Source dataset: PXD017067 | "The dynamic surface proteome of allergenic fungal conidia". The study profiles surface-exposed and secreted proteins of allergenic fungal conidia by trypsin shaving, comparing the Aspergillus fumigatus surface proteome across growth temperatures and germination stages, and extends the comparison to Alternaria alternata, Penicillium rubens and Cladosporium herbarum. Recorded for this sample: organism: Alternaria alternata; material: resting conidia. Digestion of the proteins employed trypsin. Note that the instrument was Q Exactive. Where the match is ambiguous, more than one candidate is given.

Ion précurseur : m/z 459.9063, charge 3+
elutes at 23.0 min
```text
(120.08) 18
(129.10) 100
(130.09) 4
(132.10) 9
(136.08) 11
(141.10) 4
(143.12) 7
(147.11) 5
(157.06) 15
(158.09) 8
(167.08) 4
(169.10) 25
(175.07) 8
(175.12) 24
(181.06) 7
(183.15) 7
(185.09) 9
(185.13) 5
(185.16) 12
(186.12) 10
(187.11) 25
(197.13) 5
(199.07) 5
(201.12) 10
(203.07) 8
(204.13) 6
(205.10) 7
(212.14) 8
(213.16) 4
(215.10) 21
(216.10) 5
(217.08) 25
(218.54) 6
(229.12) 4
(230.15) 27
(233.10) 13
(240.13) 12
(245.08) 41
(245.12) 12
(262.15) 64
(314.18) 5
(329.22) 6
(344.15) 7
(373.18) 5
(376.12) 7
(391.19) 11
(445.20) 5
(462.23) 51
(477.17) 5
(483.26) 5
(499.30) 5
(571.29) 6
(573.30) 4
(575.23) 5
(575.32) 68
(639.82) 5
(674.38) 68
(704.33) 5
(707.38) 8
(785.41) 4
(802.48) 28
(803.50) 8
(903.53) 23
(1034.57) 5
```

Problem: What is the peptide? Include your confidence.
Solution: VDEMTKVIAESR - 0.99

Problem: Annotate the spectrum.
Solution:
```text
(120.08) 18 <unknown>
(129.10) 100 <unknown>
(130.09) 4 <unknown>
(132.10) 9 <unknown>
(136.08) 11 <unknown>
(141.10) 4 <unknown>
(143.12) 7 <unknown>
(147.11) 5 <unknown>
(157.06) 15 <unknown>
(158.09) 8 <y1-17>
(167.08) 4 <unknown>
(169.10) 25 <unknown>
(175.07) 8 <unknown>
(175.12) 24 <y1>
(181.06) 7 <unknown>
(183.15) 7 <unknown>
(185.09) 9 <unknown>
(185.13) 5 <int. IA>
(185.16) 12 <int. VI-28>
(186.12) 10 <unknown>
(187.11) 25 <a2>
(197.13) 5 <unknown>
(199.07) 5 <int. ES-18>
(201.12) 10 <unknown>
(203.07) 8 <unknown>
(204.13) 6 <unknown>
(205.10) 7 <int. MT-28>
(212.14) 8 <int. TK-18>
(213.16) 4 <int. VI>
(215.10) 21 <b2>
(216.10) 5 <unknown>
(217.08) 25 <int. ES>
(218.54) 6 <unknown>
(229.12) 4 <unknown>
(230.15) 27 <int. TK>
(233.10) 13 <int. MT>
(240.13) 12 <unknown>
(245.08) 41 <int. DE>
(245.12) 12 <y2-17>
(262.15) 64 <y2>
(314.18) 5 <unknown>
(329.22) 6 <int. TKV>
(344.15) 7 <b3>
(373.18) 5 <unknown>
(376.12) 7 <int. DEM>
(391.19) 11 <y3>
(445.20) 5 <y4-17>
(462.23) 51 <y4>
(477.17) 5 <int. DEMT>
(483.26) 5 <unknown>
(499.30) 5 <unknown>
(571.29) 6 <unknown>
(573.30) 4 <y10-18^2>
(575.23) 5 <unknown>
(575.32) 68 <y5>
(639.82) 5 <y11^2>
(674.38) 68 <y6>
(704.33) 5 <b6>
(707.38) 8 <unknown>
(785.41) 4 <unknown>
(802.48) 28 <y7>
(803.50) 8 <unknown>
(903.53) 23 <y8>
(1034.57) 5 <y9>
```

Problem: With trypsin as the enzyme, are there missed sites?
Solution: Cleavage was missed after K6, for a total of 1.

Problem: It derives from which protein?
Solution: 60S ribosomal protein L36 (AA0117_g7793, A0A177DP75, Alternaria alternata), residues 91 to 102.